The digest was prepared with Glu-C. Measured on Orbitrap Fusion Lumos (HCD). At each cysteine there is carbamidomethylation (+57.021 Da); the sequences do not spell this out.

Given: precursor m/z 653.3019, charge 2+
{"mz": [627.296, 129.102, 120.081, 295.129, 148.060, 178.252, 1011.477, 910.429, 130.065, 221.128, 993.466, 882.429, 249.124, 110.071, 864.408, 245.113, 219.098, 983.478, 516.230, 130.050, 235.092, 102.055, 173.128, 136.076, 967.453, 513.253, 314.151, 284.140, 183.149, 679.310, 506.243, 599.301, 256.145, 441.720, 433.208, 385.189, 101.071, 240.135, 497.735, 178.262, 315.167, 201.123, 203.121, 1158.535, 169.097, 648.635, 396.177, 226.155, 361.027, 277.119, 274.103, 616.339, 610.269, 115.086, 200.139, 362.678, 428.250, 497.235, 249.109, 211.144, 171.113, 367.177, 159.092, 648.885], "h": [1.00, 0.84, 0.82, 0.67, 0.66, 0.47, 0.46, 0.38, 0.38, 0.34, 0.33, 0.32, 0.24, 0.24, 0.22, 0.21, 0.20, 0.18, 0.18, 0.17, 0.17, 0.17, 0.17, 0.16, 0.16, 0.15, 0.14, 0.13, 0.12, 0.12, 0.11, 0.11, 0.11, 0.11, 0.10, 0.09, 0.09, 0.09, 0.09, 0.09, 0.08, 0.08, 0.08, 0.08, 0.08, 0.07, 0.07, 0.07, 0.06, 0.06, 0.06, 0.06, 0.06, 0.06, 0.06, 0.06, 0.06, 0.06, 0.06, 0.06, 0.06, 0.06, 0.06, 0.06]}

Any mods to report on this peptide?
None.

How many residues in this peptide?
10 residues in total.

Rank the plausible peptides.
1. RNNQNPWTFE | near certain

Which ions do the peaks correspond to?
101.07  imm Q
102.06  imm E
120.08  imm F
130.05  y1-H2O+
148.06  y1+
159.09  imm W
221.13  TF-CO internal
249.12  TF internal
256.15  PW-CO internal
277.12  y2-H2O+
284.14  PW internal
295.13  y2+
314.15  b5++
362.68  b6++
367.18  PWT-H2O internal
385.19  PWT internal
396.18  y3+
497.24  b8-H2O++
506.24  b8++
513.25  b4+
599.30  a5+
610.27  b5-NH3+
627.30  b5+
679.31  y5+
882.43  a7+
910.43  b7+
983.48  a8+
993.47  b8-H2O+
1011.48  b8+
1158.54  b9+

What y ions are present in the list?
y1, y2, y3 and y5.

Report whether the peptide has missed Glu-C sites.
No, none.

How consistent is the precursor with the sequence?
m/z calculated: 653.3022. Resulting error: -0.4 ppm.